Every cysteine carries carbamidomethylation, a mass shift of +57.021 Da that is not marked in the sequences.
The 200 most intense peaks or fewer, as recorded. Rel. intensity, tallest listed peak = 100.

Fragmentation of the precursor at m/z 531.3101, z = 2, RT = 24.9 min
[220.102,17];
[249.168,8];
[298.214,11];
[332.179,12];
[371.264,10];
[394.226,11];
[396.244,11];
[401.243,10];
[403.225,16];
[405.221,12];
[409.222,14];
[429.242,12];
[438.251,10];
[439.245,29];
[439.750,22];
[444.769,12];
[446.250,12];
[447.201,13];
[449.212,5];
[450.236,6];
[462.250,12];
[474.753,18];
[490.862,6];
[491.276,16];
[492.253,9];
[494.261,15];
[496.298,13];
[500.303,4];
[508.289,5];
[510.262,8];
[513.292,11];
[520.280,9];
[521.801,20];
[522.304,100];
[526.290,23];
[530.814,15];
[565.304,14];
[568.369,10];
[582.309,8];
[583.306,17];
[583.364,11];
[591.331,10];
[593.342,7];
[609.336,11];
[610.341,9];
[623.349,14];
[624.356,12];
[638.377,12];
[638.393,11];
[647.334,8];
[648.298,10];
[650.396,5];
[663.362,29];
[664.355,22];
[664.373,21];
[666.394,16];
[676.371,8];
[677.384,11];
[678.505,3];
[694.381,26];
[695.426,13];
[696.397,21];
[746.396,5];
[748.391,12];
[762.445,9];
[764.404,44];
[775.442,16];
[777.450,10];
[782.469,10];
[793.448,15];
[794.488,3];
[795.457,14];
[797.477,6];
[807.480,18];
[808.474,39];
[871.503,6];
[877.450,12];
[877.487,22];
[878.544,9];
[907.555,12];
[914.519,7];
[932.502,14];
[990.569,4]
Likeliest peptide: LALTHSALVH, probability 0.99
Molecular formula: C48H80N14O13 | Precursor error: +2.6 ppm | Backbone bonds with an ion: 7 of 9 | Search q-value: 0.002 | Protein's organism: Flavobacterium johnsoniae | Termini: one end was not made by the enzyme
Assigned peaks: 522.304: parent-H2O++ | 764.404: y7 | 439.245: y8++ | 663.362: y6 | 694.381: b7 | 526.290: y5 | 439.750: y8++ isotope | 877.487: y8 | 807.480: b8 | 666.394: a7 | 623.349: b6 | 332.179: y6++ | 444.769: b9-H2O++ | 298.214: b3 | 676.371: b7-H2O | 508.289: y5-H2O | 746.396: y7-H2O

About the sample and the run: The sample was sourced from Flavobacterium johnsoniae. Sample conditions: medium: CYE medium. The proteins were cleaved with trypsin. The instrument was timsTOF Pro.